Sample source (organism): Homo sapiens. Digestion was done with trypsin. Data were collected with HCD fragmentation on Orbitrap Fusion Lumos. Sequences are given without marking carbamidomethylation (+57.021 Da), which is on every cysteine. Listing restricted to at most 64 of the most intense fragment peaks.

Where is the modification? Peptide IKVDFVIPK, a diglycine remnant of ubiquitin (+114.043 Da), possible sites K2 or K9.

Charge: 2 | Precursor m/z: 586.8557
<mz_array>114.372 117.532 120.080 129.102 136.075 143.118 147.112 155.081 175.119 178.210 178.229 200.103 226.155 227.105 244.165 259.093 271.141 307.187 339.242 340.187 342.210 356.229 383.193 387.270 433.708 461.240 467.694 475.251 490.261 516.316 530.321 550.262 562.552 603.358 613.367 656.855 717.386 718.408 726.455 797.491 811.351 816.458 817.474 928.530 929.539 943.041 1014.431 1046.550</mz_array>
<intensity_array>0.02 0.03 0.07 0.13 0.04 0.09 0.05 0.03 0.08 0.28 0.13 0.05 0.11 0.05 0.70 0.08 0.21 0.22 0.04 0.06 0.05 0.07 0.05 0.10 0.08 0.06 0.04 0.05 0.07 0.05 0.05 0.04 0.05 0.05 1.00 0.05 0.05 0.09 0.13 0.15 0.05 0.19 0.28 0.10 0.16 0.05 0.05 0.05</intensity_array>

What is seen for y2+ at 244.165, b6+ at 816.458 and y7+ at 817.474 fits K2 and does not fit K9. IK(gg)VDFVIPK, with K2 as the site.

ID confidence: high, 99%
Annotated peaks: 147.112 y1+, 244.165 y2+, 718.408 y6+, 817.474 y7+, 530.321 y8++, 356.229 b2+, 717.386 b5+, 816.458 b6+, 929.539 b7+, 129.102 y1-H2O+, 226.155 y2-H2O+, 461.240 VDFV internal, 475.251 DFVI internal, 120.080 imm. F